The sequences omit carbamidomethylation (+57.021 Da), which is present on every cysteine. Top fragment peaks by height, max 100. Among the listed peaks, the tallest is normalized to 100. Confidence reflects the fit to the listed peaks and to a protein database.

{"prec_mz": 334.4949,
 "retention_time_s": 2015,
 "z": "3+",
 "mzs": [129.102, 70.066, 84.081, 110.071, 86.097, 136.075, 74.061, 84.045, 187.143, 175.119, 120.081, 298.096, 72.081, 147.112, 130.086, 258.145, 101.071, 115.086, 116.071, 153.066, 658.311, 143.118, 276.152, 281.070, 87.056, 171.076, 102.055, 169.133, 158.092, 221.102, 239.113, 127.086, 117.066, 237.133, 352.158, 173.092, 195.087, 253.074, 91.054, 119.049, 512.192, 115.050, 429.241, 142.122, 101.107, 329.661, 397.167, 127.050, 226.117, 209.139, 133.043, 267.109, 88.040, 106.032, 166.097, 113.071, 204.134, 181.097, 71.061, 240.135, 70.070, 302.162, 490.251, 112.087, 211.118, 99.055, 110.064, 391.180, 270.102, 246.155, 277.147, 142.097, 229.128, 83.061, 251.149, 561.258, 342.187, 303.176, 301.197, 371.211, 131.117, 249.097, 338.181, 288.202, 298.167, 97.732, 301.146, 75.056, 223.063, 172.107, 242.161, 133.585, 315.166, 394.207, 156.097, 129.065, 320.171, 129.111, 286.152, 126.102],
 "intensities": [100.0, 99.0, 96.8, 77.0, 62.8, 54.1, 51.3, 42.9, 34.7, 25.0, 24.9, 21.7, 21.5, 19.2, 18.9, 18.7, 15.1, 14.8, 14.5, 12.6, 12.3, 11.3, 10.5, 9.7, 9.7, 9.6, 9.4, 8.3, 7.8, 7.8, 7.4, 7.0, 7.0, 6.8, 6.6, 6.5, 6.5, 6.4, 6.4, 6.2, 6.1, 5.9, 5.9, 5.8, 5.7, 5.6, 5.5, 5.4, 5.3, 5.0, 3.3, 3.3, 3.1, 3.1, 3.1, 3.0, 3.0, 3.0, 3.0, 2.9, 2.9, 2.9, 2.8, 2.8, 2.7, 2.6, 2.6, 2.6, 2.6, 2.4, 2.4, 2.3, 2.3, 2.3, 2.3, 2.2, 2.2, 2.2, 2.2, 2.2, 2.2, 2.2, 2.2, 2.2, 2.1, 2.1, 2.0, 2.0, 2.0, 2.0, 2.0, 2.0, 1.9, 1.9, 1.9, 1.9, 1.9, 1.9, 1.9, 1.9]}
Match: TICHVDEK 0.90
Formula: C41H68N12O15S | Precursor error: -1.9 ppm
Matched peaks: y1 +K at 147.112, y1^2 at 74.061, y2 +E at 276.152, y3 +D at 391.180, y4 +V at 490.251, y1-H2O at 129.102, y1-NH3 at 130.086, y2-H2O at 258.145, a2 at 187.143, int(HVD) at 352.158, int(CHV) at 397.167, int(CHVD) at 512.192, imm(V) at 72.081, imm(E-H2O) at 84.045, imm(K-NH3) at 84.081, imm(L/I) at 86.097, imm(D) at 88.040, imm(K) at 101.107, imm(E) at 102.055, imm(H) at 110.071, imm(C(cam)) at 133.043

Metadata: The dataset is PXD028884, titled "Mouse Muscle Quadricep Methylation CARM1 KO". The sample analysed here came from Mus musculus. Recorded for this sample: material: quadriceps muscle; genotype: CARM1 muscle knockout; extract: monomethyl arginine immunoaffinity enrichment. Peptides were produced with trypsin as the protease. Spectra from Q Exactive HF, fragmentation method HCD.